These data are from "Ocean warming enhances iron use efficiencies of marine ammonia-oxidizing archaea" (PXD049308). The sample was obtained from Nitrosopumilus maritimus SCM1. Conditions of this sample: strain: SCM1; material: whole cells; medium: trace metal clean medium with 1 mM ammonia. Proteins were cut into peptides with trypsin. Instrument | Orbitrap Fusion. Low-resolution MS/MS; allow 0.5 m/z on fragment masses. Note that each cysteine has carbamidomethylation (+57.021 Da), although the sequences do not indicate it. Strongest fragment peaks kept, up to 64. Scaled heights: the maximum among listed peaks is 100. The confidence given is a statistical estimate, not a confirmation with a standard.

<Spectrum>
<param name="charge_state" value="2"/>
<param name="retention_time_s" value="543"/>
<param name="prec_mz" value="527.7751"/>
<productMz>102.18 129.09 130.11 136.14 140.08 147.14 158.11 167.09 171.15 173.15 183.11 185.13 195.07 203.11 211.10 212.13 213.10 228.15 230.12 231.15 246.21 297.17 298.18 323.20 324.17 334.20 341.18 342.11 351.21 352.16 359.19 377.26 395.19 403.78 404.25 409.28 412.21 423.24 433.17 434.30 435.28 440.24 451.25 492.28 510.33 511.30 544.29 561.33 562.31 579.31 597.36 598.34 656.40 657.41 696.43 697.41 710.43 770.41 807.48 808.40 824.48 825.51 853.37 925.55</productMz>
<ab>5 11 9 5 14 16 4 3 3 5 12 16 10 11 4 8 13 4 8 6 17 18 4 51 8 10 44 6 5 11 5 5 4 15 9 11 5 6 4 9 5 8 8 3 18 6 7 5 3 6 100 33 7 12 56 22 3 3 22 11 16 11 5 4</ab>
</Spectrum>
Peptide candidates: {"ETQVSTYVK": 0.99}
PTMs: none
Molecular formula: C46H75N11O17
Mass error: +1.3 ppm
Cleavages seen: 8 of 8
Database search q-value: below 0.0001
Source protein: Chlorite dismutase (Nmar_0515, A9A1Z8)
Measured neutral mass: 1053.536 Da
Annotated peaks:
| m/z | ion |
|---|---|
| 102.18 | a1 |
| 129.09 | y1-H2O |
| 136.14 | Imm-Y |
| 147.14 | y1 |
| 203.11 | a2 |
| 213.10 | b2-H2O |
| 228.15 | y2-H2O |
| 231.15 | b2 |
| 246.21 | y2 |
| 341.18 | b3-H2O |
| 359.19 | b3 |
| 403.78 | y7-H2O++ |
| 409.28 | y3 |
| 440.24 | b4-H2O |
| 492.28 | y4-H2O |
| 510.33 | y4 |
| 511.30 | y4 13C |
| 579.31 | y5-H2O |
| 597.36 | y5 |
| 598.34 | y5 13C |
| 696.43 | y6 |
| 697.41 | y6 13C |
| 807.48 | y7-NH3 |
| 808.40 | y7-NH3 13C |
| 824.48 | y7 |
| 825.51 | y7 13C |
| 925.55 | y8 |